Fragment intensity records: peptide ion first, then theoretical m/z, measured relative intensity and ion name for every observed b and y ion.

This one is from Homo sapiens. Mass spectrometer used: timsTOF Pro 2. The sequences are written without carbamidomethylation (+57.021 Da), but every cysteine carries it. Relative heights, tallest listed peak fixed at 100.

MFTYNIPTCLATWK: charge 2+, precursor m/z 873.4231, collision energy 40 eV
279.12 35 b2
333.19 34 y2
380.16 33 b3
434.24 45 y3
505.28 41 y4
543.23 36 b4
657.27 42 b5
770.35 33 b6
778.39 30 y6
976.49 100 y8
1089.58 38 y9
1203.62 36 y10
1366.68 7 y11
1467.73 21 y12

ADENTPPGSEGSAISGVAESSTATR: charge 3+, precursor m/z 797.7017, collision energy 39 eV
347.20 57 y3
430.16 68 b4
448.25 63 y4
461.24 79 y9^2
489.75 45 y10^2
531.20 100 b5
535.28 54 y5
622.32 73 y6
628.26 73 b6
725.31 46 b7
751.36 64 y7
805.39 37 y17^2
822.40 68 y8
882.42 69 y19^2
921.46 81 y9
930.95 83 y20^2
978.49 16 y10
981.47 67 y21^2
998.41 75 b10
1055.43 23 b11
1065.52 75 y11
1142.46 13 b12
1178.60 38 y12
1213.50 50 b13
1470.63 57 b16

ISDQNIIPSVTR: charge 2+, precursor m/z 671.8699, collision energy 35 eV
276.17 10 y2
316.15 8 b3
375.24 8 y3
444.21 10 b4
462.27 2 y4
558.25 16 b5
559.32 100 y5
671.34 34 b6
672.40 59 y6
784.42 10 b7
785.49 27 y7
899.53 30 y8
968.50 6 b9
1027.59 5 y9
1142.62 4 y10
1229.65 4 y11

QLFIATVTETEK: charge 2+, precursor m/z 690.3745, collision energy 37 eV
389.22 81 b3
573.34 50 b5
607.29 64 y5
706.36 54 y6
807.41 37 y7
878.45 100 y8
991.53 28 y9
1138.60 29 y10
1251.68 53 y11

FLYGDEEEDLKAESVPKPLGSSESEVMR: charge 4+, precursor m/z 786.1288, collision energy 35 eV
261.16 48 b2
419.19 44 y7^2
424.22 41 b3
534.27 15 y4
596.29 58 y11^2
621.30 45 y5
705.82 17 b12^2
708.86 47 y13^2
758.40 37 y14^2
866.43 100 y16^2
924.41 29 y8
981.43 33 y9
1022.54 39 y19^2
1094.51 29 y10
1144.58 35 y21^2
1191.57 10 y11

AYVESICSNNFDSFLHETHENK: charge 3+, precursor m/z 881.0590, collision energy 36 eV
235.11 87 b2
334.18 95 b3
463.22 81 b4
504.25 63 y8^2
550.25 56 b5
621.30 93 y10^2
628.30 31 y5
663.33 60 b6
678.81 100 y11^2
757.35 46 y6
809.37 44 y13^2
823.37 50 b7
894.41 40 y7
909.91 69 y15^2
910.40 47 b8
989.92 46 y16^2
1046.46 50 y17^2
1089.98 27 y18^2
1154.50 55 y19^2
1154.56 48 y9
1204.03 45 y20^2

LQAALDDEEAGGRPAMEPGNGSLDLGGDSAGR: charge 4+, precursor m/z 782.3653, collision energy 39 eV
313.19 68 b3
384.22 55 b4
390.21 57 y4
497.31 65 b5
562.26 46 y6
612.34 62 b6
619.28 71 y7
686.83 73 y15^2
727.36 69 b7
732.36 84 y8
751.35 37 y16^2
847.39 100 y9
877.90 53 b17^2
960.47 28 y10
985.45 40 b9
1104.53 28 y12
1198.05 35 b24^2
1275.59 80 y14

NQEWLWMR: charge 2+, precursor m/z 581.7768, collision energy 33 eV
306.16 81 y2
372.15 54 b3
492.24 100 y3
605.32 63 y4
791.40 74 y5
920.44 63 y6

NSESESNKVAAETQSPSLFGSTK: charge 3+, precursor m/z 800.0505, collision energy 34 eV
392.21 42 y4
462.25 60 y9^2
539.28 38 y5
576.80 75 y11^2
623.78 80 b12^2
676.84 52 y13^2
738.33 53 b14^2
781.85 33 b15^2
836.45 100 y8
873.89 29 b17^2
923.48 35 y9
1034.51 42 y20^2
1046.47 42 b10
1051.54 27 y10
1099.03 32 y21^2
1117.51 29 b11
1152.59 46 y11
1281.63 16 y12

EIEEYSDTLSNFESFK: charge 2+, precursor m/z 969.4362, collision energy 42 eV
243.13 66 b2
294.18 37 y2
372.18 49 b3
381.21 81 y3
501.22 53 b4
510.26 60 y4
657.32 43 y5
664.28 25 b5
751.31 85 b6
771.37 73 y6
858.40 100 y7
866.34 38 b7
967.39 37 b8
971.48 36 y8
1072.53 47 y9
1080.47 38 b9
1167.51 19 b10
1187.56 11 y10
1274.59 48 y11
1437.65 30 y12
1566.70 10 y13
1695.74 24 y14

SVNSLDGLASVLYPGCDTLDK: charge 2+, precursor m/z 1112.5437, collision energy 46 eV
388.18 89 b4
616.29 64 b6
673.32 69 b7
786.40 84 b8
808.35 64 y7
857.44 39 b9
905.40 100 y8
1068.47 80 y9
1156.62 70 b12
1181.55 48 y10

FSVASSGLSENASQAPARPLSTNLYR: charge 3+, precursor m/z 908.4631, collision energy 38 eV
235.11 40 b2
405.21 31 b4
492.25 42 b5
565.31 41 y4
579.28 40 b6
636.30 39 b7
644.36 32 y11^2
679.88 76 y12^2
743.91 45 y13^2
749.38 17 b8
787.43 40 y14^2
836.41 17 b9
879.97 53 y16^2
944.49 45 y17^2
963.53 32 y8
988.00 28 y18^2
1044.55 100 y19^2
1073.06 44 y20^2
1116.57 24 y21^2
1160.09 52 y22^2
1195.61 43 y23^2

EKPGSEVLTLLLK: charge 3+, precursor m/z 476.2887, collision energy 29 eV
258.14 22 b2
260.20 22 y2
373.28 22 y3
471.25 40 b9^2
486.36 45 y4
499.25 23 b5
585.36 41 y11^2
587.41 85 y5
628.29 82 b6
649.41 20 y12^2
700.50 100 y6
727.36 67 b7
799.57 27 y7
840.45 21 b8
941.49 14 b9
1015.64 18 y9
1072.66 6 y10

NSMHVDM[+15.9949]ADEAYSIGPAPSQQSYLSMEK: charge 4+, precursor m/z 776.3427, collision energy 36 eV
304.16 39 y5^2
493.24 47 y8^2
494.23 32 y4
509.19 61 b9^2
573.71 100 b10^2
600.78 66 y10^2
607.31 50 y5
609.23 65 b11^2
649.31 67 y11^2
684.83 44 y12^2
690.76 54 b12^2
733.35 45 y13^2
734.28 50 b13^2
761.86 41 y14^2
770.38 56 y6
818.41 32 y15^2
831.31 47 b7
857.41 52 y7
861.92 30 y16^2
902.35 30 b8
903.38 36 b17^2
985.47 30 y8
1017.38 46 b9
1113.52 24 y9
1146.42 32 b10
1217.46 20 b11
1368.65 29 y12